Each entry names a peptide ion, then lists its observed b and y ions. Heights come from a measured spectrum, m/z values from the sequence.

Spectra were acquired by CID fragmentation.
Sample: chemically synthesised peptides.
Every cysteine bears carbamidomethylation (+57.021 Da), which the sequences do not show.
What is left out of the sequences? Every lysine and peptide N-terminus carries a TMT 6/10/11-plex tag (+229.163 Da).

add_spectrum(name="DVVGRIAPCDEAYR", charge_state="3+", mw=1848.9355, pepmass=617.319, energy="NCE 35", msms={175.119: (1, "y1"), 345.197: (8, "b1"), 378.732: (14, "b5²⁺"), 409.219: (12, "y3"), 435.274: (4, "b6²⁺"), 444.266: (6, "b2"), 455.690: (10, "y7²⁺"), 470.793: (7, "b7²⁺"), 491.208: (1, "y8²⁺"), 538.262: (37, "y4"), 543.334: (9, "b3"), 599.334: (4, "b9²⁺"), 600.355: (3, "b4"), 653.289: (5, "y5"), 654.312: (3, "y11²⁺"), 656.848: (100, "b10²⁺"), 703.846: (2, "y12²⁺"), 721.369: (35, "b11²⁺"), 753.380: (11, "y13²⁺"), 756.457: (19, "b5"), 813.320: (3, "y6"), 838.419: (23, "b13²⁺"), 869.541: (1, "b6"), 910.372: (18, "y7"), 940.578: (2, "b7"), 981.409: (4, "y8"), 1094.494: (5, "y9")})

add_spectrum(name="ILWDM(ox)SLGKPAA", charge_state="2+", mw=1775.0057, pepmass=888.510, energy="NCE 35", msms={343.254: (15, "b1"), 456.338: (15, "b2"), 615.403: (8, "y4"), 642.418: (15, "b3"), 672.424: (23, "y5"), 757.445: (62, "b4"), 759.941: (100, "b9²⁺"), 785.508: (8, "y6"), 843.986: (38, "b11²⁺"), 872.540: (8, "y7"), 1019.576: (31, "y8"), 1104.596: (8, "b7"), 1134.603: (8, "y9"), 1320.682: (8, "y10"), 1433.766: (15, "y11")})

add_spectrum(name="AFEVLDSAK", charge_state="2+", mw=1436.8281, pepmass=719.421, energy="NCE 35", msms={301.207: (12, "b1"), 376.276: (20, "y1"), 447.313: (8, "y2"), 448.276: (16, "b2"), 534.345: (100, "y3"), 577.318: (48, "b3"), 649.372: (23, "y4"), 676.387: (28, "b4"), 762.456: (28, "y5"), 789.471: (14, "b5"), 861.524: (25, "y6"), 904.498: (80, "b6"), 990.567: (14, "y7"), 991.530: (16, "b7"), 1062.567: (6, "b8"), 1137.635: (12, "y8")})

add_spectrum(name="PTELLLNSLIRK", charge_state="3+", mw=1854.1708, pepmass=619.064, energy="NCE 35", msms={188.642: (4, "y1²⁺"), 266.692: (2, "y2²⁺"), 323.234: (5, "y3²⁺"), 376.276: (59, "y1"), 379.776: (4, "y4²⁺"), 423.292: (12, "y5²⁺"), 428.271: (11, "b2"), 480.314: (8, "y6²⁺"), 532.377: (10, "y2"), 536.856: (31, "y7²⁺"), 557.313: (47, "b3"), 593.398: (29, "y8²⁺"), 645.461: (5, "y3"), 649.940: (100, "y9²⁺"), 670.397: (48, "b4"), 714.461: (36, "y10²⁺"), 740.458: (35, "b11²⁺"), 758.545: (2, "y4"), 764.985: (18, "y11²⁺"), 783.481: (72, "b5"), 845.577: (7, "y5"), 896.565: (25, "b6"), 959.620: (11, "y6"), 1010.608: (8, "b7"), 1072.704: (6, "y7"), 1097.640: (7, "b8"), 1185.788: (6, "y8"), 1210.724: (6, "b9"), 1298.872: (1, "y9"), 1323.808: (6, "b10")})

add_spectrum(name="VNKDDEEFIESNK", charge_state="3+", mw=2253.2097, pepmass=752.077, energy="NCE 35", msms={329.239: (3, "b1"), 353.700: (1, "y4²⁺"), 376.276: (22, "y1"), 400.773: (2, "b3²⁺"), 410.242: (3, "y5²⁺"), 443.282: (4, "b2"), 458.287: (37, "b4²⁺"), 483.777: (2, "y6²⁺"), 490.319: (11, "y2"), 515.800: (100, "b5²⁺"), 548.298: (2, "y7²⁺"), 577.351: (38, "y3"), 580.322: (28, "b6²⁺"), 612.819: (2, "y8²⁺"), 644.843: (40, "b7²⁺"), 670.333: (4, "y9²⁺"), 706.393: (46, "y4"), 718.377: (77, "b8²⁺"), 727.846: (12, "y10²⁺"), 774.919: (51, "b9²⁺"), 800.539: (2, "b3"), 819.477: (26, "y5"), 839.440: (44, "b10²⁺"), 882.956: (16, "b11²⁺"), 906.475: (2, "y11²⁺"), 915.566: (4, "b4"), 939.978: (15, "b12²⁺"), 963.496: (17, "y12²⁺"), 966.546: (17, "y6"), 1030.593: (5, "b5"), 1095.588: (6, "y7"), 1159.636: (7, "b6"), 1224.631: (31, "y8"), 1288.678: (3, "b7"), 1339.658: (8, "y9"), 1435.747: (1, "b8"), 1454.685: (3, "y10"), 1548.831: (1, "b9"), 1677.874: (1, "b10")})

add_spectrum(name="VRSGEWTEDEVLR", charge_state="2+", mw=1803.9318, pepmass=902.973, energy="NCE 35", msms={288.203: (3, "y2"), 329.239: (3, "b1"), 387.271: (14, "y3"), 485.340: (5, "b2"), 516.314: (80, "y4"), 572.372: (1, "b3"), 587.806: (3, "b8²⁺"), 588.780: (1, "y9²⁺"), 629.393: (4, "b4"), 631.341: (22, "y5"), 645.320: (35, "b9²⁺"), 709.841: (40, "b10²⁺"), 738.857: (6, "y12²⁺"), 758.436: (33, "b5"), 759.375: (35, "b11²⁺"), 760.384: (5, "y6"), 815.917: (21, "b12²⁺"), 861.431: (5, "y7"), 944.515: (4, "b6"), 1045.563: (4, "b7"), 1047.510: (34, "y8"), 1174.605: (23, "b8"), 1176.553: (1, "y9"), 1233.575: (6, "y10"), 1289.632: (100, "b9"), 1320.607: (15, "y11"), 1418.675: (14, "b10"), 1517.743: (5, "b11"), 1630.827: (17, "b12")})

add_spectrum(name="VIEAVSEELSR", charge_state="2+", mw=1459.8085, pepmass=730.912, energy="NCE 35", msms={262.151: (2, "y2"), 329.239: (50, "b1"), 375.235: (24, "y3"), 442.323: (30, "b2"), 504.278: (40, "y4"), 571.365: (54, "b3"), 633.320: (6, "y5"), 642.402: (51, "b4"), 720.352: (21, "y6"), 741.471: (42, "b5"), 819.421: (22, "y7"), 828.503: (18, "b6"), 890.458: (58, "y8"), 957.545: (28, "b7"), 1019.500: (50, "y9"), 1086.588: (48, "b8"), 1132.584: (100, "y10"), 1199.672: (12, "b9"), 1286.704: (12, "b10")})

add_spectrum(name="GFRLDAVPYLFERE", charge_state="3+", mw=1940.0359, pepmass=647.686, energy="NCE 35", msms={287.192: (4, "b1"), 295.684: (7, "b3²⁺"), 304.162: (6, "y2"), 352.226: (1, "b4²⁺"), 409.740: (100, "b5²⁺"), 433.204: (2, "y3"), 434.260: (3, "b2"), 445.258: (15, "b6²⁺"), 477.240: (5, "y7²⁺"), 494.793: (14, "b7²⁺"), 543.319: (3, "b8²⁺"), 580.273: (7, "y4"), 590.361: (2, "b3"), 624.851: (17, "b9²⁺"), 681.393: (23, "b10²⁺"), 693.357: (10, "y5"), 754.927: (11, "b11²⁺"), 818.472: (3, "b5"), 819.448: (19, "b12²⁺"), 827.933: (3, "y13²⁺"), 856.420: (9, "y6"), 889.509: (4, "b6"), 953.473: (32, "y7"), 988.578: (8, "b7"), 1052.541: (4, "y8"), 1123.578: (24, "y9")})

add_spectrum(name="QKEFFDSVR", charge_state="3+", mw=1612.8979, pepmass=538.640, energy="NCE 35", msms={175.119: (5, "y1"), 358.229: (5, "b1"), 361.219: (31, "y3"), 422.768: (9, "b3²⁺"), 476.246: (1, "y4"), 496.302: (5, "b4²⁺"), 569.837: (5, "b5²⁺"), 623.315: (2, "y5"), 627.350: (100, "b6²⁺"), 628.845: (16, "y8²⁺"), 670.866: (26, "b7²⁺"), 720.400: (10, "b8²⁺"), 770.383: (4, "y6")})

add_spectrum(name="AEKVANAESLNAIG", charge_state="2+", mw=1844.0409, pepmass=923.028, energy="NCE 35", msms={430.250: (1, "b2"), 571.850: (5, "b7²⁺"), 636.372: (11, "b8²⁺"), 679.888: (10, "b9²⁺"), 736.430: (14, "b10²⁺"), 787.508: (2, "b3"), 793.451: (54, "b11²⁺"), 828.970: (100, "b12²⁺"), 885.512: (57, "b13²⁺"), 886.576: (7, "b4"), 957.613: (3, "b5"), 1071.656: (3, "b6"), 1142.693: (3, "b7"), 1271.736: (4, "b8"), 1358.768: (1, "b9"), 1471.852: (1, "b10")})

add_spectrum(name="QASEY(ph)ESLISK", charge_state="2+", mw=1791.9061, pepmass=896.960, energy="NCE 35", msms={358.229: (16, "b1"), 376.276: (9, "y1"), 429.266: (10, "b2"), 463.308: (25, "y2"), 516.298: (5, "b3"), 576.392: (13, "y3"), 645.341: (8, "b4"), 689.476: (5, "y4"), 776.508: (12, "y5"), 888.370: (100, "b5"), 905.551: (2, "y6"), 1017.413: (7, "b6"), 1104.445: (2, "b7"), 1148.580: (6, "y7"), 1217.529: (5, "b8"), 1330.613: (13, "b9"), 1364.655: (9, "y9"), 1417.645: (5, "b10"), 1435.692: (10, "y10")})

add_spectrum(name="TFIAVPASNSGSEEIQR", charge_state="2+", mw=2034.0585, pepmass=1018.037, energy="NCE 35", msms={331.218: (3, "b1"), 416.262: (2, "y3"), 478.286: (9, "b2"), 545.304: (3, "y4"), 591.370: (17, "b3"), 662.407: (56, "b4"), 674.347: (2, "y5"), 761.379: (51, "y6"), 818.400: (4, "y7"), 858.529: (15, "b6"), 905.432: (4, "y8"), 929.566: (3, "b7"), 1106.507: (3, "y10"), 1130.641: (2, "b9"), 1177.544: (1, "y11"), 1217.673: (1, "b10"), 1274.694: (100, "b11"), 1373.666: (14, "y13"), 1444.703: (16, "y14"), 1490.769: (2, "b13"), 1557.787: (4, "y15"), 1619.811: (2, "b14"), 1704.855: (6, "y16"), 1860.954: (2, "b16")})

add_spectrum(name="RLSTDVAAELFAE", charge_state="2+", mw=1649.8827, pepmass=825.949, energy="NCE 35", msms={366.166: (2, "y3"), 386.271: (2, "b1"), 451.269: (3, "b6²⁺"), 486.787: (4, "b7²⁺"), 499.355: (1, "b2"), 522.306: (11, "b8²⁺"), 586.387: (3, "b3"), 586.827: (74, "b9²⁺"), 608.293: (2, "y5"), 643.369: (100, "b10²⁺"), 679.330: (3, "y6"), 687.435: (3, "b4"), 716.904: (79, "b11²⁺"), 752.422: (53, "b12²⁺"), 802.462: (23, "b5"), 849.435: (3, "y8"), 901.530: (6, "b6"), 972.568: (7, "b7"), 1043.605: (7, "b8"), 1172.647: (16, "b9"), 1285.731: (13, "b10"), 1432.800: (3, "b11")})